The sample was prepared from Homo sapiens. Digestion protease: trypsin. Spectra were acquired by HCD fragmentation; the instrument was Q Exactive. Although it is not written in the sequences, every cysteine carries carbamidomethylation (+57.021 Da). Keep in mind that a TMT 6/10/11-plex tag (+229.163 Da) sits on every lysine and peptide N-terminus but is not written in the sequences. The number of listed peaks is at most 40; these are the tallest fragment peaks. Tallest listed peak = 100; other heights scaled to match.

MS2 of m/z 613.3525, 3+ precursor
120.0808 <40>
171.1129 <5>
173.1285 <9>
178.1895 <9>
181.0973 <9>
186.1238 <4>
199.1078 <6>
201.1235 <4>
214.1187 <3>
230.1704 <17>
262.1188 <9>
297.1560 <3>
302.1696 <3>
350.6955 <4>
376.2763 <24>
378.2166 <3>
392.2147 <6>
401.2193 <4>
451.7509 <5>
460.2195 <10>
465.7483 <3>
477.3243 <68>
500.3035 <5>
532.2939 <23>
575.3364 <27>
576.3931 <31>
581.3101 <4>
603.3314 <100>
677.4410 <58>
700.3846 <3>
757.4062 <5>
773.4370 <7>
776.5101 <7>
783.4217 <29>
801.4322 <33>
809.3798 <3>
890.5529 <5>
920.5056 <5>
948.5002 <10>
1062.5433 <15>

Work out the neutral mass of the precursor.
By the relation M = (m/z − 1.00728) × 3, M is 1837.036 Da.

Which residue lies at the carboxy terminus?
Lysine [K].

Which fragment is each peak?
mz,ion
376.2763,y1
477.3243,y2
576.3931,y3
677.4410,y4
776.5101,y5
890.5529,y6
532.2939,b4
603.3314,b5
700.3846,b6
801.4322,b7
948.5002,b8
1062.5433,b9
783.4217,b7-H2O
575.3364,a5
773.4370,a7
920.5056,a8
171.1129,PT-CO internal
173.1285,VT-CO internal
181.0973,PT-H2O internal
186.1238,NV-CO internal
199.1078,PT internal
201.1235,VT internal
214.1187,NV internal
262.1188,FN internal
302.1696,TVT internal
460.2195,PTFN internal
120.0808,F immonium
230.1704,cleaved tag

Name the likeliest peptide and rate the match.
STGGAPTFNVTVTK
Conf.: very high, 99%